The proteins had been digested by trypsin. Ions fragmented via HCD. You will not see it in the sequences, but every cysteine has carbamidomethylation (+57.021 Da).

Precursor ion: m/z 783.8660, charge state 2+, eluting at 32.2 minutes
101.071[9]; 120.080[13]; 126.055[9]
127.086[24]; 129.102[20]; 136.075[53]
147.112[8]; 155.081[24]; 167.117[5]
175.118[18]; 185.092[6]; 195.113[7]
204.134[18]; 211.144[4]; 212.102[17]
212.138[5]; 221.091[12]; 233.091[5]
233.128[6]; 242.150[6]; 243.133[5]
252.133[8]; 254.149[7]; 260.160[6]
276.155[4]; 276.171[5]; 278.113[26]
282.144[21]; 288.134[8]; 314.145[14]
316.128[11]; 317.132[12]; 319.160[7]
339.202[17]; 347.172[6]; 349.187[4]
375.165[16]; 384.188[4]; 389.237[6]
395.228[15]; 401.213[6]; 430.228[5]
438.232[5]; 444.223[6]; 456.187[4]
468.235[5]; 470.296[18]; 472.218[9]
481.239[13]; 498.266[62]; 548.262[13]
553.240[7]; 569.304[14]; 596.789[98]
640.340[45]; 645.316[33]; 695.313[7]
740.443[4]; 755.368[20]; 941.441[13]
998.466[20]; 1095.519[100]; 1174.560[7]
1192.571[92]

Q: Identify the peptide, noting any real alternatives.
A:
- YGGPPPGWDAAPPER 0.99

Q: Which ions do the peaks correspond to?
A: y1 (175.118); y3 (401.213); y4 (498.266); y5 (569.304); y6 (640.340); y7 (755.368); y8 (941.441); y9 (998.466); y10 (1095.519); y10++ (548.262); y11 (1192.571); y11++ (596.789); y12++ (645.316); b2 (221.091); b3 (278.113); b4 (375.165); b5 (472.218); y3-NH3 (384.188); y4-NH3 (481.239); y11-H2O (1174.560); a4 (347.172); a5 (444.223); internal-GP-CO (127.086); internal-GP (155.081); internal-PP-CO (167.117); internal-PP (195.113); internal-GGP (212.102); internal-GPP (252.133); internal-GPPP (349.187); internal-PGWD (456.187); internal-PPGWD (553.240); imm. Y (136.075)